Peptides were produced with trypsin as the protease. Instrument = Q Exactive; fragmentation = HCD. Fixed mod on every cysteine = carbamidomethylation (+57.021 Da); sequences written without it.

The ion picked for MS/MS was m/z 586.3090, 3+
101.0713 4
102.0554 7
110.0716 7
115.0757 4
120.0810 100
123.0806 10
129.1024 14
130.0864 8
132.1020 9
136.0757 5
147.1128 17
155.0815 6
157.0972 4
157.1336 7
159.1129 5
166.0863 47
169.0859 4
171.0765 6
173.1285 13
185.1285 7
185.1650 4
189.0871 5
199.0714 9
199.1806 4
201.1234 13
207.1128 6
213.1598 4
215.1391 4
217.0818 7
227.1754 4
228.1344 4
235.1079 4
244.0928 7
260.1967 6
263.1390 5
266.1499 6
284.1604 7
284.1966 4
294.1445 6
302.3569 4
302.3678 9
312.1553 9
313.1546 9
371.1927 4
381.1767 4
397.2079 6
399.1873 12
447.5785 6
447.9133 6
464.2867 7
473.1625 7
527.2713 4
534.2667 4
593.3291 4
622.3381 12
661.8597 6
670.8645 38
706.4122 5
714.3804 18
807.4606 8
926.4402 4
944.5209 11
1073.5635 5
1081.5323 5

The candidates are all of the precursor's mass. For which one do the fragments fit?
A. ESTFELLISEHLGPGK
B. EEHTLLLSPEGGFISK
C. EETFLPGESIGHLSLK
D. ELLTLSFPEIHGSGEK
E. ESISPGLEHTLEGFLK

ESISPGLEHTLEGFLK, labeled E. Number of matched b and y ions: 2 for A, 1 for B, 2 for C, 1 for D and 12 for E.

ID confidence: 0.99
Labelled peaks:
147.11 → y1
260.20 → y2
464.29 → y4
593.33 → y5
706.41 → y6
807.46 → y7
944.52 → y8
1073.56 → y9
622.34 → y11^2
670.86 → y12^2
714.38 → y13^2
217.08 → b2
129.10 → y1-18
130.09 → y1-17
661.86 → y12-18^2
199.07 → b2-18
312.16 → b3-18
399.19 → b4-18
102.06 → a1
189.09 → a2
155.08 → PG internal
173.13 → SI-28 internal
201.12 → SI internal
215.14 → TL internal
397.21 → PGLE internal
534.27 → PGLEH internal
110.07 → Imm-H
120.08 → Imm-F